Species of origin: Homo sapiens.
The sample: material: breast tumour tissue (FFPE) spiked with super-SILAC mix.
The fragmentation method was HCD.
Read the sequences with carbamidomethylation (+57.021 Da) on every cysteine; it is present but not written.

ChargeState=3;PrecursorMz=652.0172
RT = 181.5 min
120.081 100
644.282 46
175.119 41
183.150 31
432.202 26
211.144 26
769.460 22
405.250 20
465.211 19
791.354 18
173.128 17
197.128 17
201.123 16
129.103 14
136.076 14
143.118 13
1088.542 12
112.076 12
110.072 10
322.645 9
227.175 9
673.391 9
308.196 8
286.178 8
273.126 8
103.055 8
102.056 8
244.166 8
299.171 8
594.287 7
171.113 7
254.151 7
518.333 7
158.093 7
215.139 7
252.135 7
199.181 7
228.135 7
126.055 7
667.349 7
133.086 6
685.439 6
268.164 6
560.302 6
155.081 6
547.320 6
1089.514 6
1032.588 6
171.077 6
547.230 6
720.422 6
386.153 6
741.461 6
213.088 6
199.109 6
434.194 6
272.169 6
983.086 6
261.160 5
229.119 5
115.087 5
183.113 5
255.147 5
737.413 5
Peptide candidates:
1. LPPPLPPGPPSIFPDCPR: 99%
Modifications: only the fixed ones; Chemical formula: C92H140N22O23S; Monoisotopic mass: 1953.0182 Da; Matched intensity: 59%; Bonds covered: 11 of 17; From protein: Prolargin (PRELP, P51888); Taxon: Homo sapiens; Residues whose order the peaks leave open: L1-P2, P6-G8, P9-I12
Fragment assignments: 120.081 (imm F); 155.081 (int. PG); 158.093 (y1-NH3); 173.128 (int. SI-CO); 175.119 (y1); 183.113 (int. SI-H2O); 183.150 (a2); 201.123 (int. SI); 211.144 (b2); 213.088 (int. PD); 252.135 (int. PPG); 255.147 (y2-NH3); 261.160 (int. IF); 272.169 (y2); 308.196 (b3); 322.645 (y5 2+); 405.250 (b4); 432.202 (y3); 518.333 (b5); 547.230 (y4); 644.282 (y5); 741.461 (a8); 769.460 (b8); 791.354 (y6); 1032.588 (b11-H2O)